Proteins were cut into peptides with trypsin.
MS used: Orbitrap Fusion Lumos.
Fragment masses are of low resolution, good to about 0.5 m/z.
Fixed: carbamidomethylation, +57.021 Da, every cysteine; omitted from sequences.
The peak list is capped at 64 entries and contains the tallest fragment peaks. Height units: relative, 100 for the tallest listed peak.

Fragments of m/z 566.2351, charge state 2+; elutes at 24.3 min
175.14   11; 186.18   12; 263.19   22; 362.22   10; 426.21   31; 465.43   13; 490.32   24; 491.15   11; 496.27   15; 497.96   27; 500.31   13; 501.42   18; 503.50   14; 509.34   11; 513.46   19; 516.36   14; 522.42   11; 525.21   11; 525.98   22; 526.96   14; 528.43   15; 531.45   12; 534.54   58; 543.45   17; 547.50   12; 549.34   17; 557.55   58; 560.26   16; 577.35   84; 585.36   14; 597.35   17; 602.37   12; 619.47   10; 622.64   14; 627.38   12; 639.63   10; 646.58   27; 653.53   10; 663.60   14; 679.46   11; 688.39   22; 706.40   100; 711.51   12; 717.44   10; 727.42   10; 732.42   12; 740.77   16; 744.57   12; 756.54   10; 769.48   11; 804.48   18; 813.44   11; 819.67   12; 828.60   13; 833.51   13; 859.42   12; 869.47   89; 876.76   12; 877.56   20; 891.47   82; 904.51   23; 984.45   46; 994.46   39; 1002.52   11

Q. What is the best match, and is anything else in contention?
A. M[Oxidation]DYESSLDR [secure]

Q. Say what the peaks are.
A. y1 = 175.14, y4 = 490.32, y5 = 577.35, y6 = 706.40, y7 = 869.47, y8 = 984.45, b2 = 263.19, b3 = 426.21, y6-H2O = 688.39, p-H2O++ = 557.55

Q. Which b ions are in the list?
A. b2 and b3.

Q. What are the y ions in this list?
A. y1, y4, y5, y6, y7 and y8.

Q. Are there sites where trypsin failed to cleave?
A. Missed sites: 0.

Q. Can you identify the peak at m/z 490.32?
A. m/z: 490.32 | Ion: y4 | Description: the last 4 residues (SLDR), charge 1+